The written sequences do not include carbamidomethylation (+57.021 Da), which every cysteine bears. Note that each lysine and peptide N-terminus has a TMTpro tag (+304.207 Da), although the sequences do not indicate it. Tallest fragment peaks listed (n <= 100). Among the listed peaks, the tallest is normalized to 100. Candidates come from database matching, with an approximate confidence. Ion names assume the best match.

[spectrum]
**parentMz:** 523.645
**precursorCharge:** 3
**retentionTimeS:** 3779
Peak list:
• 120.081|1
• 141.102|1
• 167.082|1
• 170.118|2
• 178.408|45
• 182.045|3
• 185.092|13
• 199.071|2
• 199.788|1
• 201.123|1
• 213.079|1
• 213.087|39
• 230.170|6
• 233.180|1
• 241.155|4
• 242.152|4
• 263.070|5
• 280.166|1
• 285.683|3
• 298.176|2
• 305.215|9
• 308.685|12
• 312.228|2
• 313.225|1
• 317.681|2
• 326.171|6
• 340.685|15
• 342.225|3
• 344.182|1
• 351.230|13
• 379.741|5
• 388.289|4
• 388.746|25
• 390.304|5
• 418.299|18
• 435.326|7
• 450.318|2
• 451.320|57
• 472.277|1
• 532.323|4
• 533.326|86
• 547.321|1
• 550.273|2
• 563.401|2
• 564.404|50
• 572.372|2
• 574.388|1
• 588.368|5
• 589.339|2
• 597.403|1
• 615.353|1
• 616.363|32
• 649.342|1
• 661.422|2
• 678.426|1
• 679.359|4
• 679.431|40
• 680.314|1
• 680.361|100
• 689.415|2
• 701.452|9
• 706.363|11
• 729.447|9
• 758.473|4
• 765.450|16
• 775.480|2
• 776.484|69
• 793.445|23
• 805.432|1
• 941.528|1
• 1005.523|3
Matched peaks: 451.32 y1 +K, 564.40 y2 +L, 679.43 y3 +D, 776.48 y4 +P, 388.75 y4^2, 418.30 b1 +L, 533.33 b2 +D, 680.36 b3 +M(ox), 793.45 b4 +I, 1005.52 b6 +PD, 661.42 y3-H2O, 758.47 y4-H2O, 379.74 y4-H2O^2, 616.36 b3-CH4SO, 729.45 b4-CH4SO, 941.53 b6-CH4SO, 390.30 a1, 765.45 a4, 185.09 internal-PD-CO, 213.09 internal-PD, 263.07 internal-DM(ox), 326.17 internal-IPD, 305.22 whole tag
Putative peptide: LDM(ox)IPDLK, high
Modifications: oxidation on M3; Theoretical neutral mass: 1567.9141 Da; Explained intensity: 76%; Bond coverage: 7 of 7; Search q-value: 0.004; Residues the ladder does not order: none

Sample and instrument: The sample comes from Homo sapiens. Sample conditions: strain: HCT116; material: cell lysate; extract: soluble fraction after 48-58 °C heat gradient; multiplexed treatments: water control, O-acetyl-ADP-ribose, ADP-ribose, nicotinamide, NAD, AMP (1 mM each). For digestion, trypsin was used. Note that the data were acquired on Orbitrap Fusion Lumos with HCD fragmentation.